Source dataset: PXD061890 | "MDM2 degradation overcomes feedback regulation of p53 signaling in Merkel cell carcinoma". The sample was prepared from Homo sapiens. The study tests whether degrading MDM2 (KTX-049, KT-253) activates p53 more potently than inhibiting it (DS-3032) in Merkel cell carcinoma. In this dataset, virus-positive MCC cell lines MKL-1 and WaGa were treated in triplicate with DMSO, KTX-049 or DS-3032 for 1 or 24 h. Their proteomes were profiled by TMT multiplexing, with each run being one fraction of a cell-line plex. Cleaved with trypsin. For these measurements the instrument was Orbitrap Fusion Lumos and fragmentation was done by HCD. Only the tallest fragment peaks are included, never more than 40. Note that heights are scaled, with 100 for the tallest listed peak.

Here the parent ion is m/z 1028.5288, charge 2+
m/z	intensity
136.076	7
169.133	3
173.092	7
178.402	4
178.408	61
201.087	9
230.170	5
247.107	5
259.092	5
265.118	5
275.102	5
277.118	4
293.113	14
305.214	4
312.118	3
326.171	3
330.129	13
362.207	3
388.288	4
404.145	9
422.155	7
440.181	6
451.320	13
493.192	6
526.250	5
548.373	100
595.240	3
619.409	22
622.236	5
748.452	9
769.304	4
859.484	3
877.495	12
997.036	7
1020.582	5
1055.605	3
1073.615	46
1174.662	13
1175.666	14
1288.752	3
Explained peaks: 451.320 (y1 +K[TMTpro]), 548.373 (y2 +P), 619.409 (y3 +A), 748.452 (y4 +E), 877.495 (y5 +E), 1073.615 (y7 +PV), 1174.662 (y8 +T), 201.087 (b2 +AE), 330.129 (b3 +E), 493.192 (b4 +Y), 622.236 (b5 +E), 769.304 (b6 +F), 859.484 (y5-H2O), 1055.605 (y7-H2O), 312.118 (b3-H2O), 173.092 (a2), 259.092 (internal EE), 265.118 (internal EY-CO), 275.102 (internal EY-H2O), 277.118 (internal EF), 293.113 (internal EY), 326.171 (internal PVE), 362.207 (internal FLT), 404.145 (internal EEY-H2O), 422.155 (internal EEY), 440.181 (internal YEF), 526.250 (internal PVEEA), 136.076 (Y immonium), 305.214 (tag ion), 1175.666 (y8 13C)
Sequence: AEEYEFLTPVEEAPK[TMTpro]
Certainty: 99%
Other contenders: -
Monoisotopic mass: 2055.0373 Da
Mass error: +2.8 ppm
Share of listed intensity explained: 78%
Bonds covered: 12 of 14
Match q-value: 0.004
Protein: Rho GDP-dissociation inhibitor 1 (ARHGDIA, P52565)
Species: Homo sapiens
Observed mass: 2055.043 Da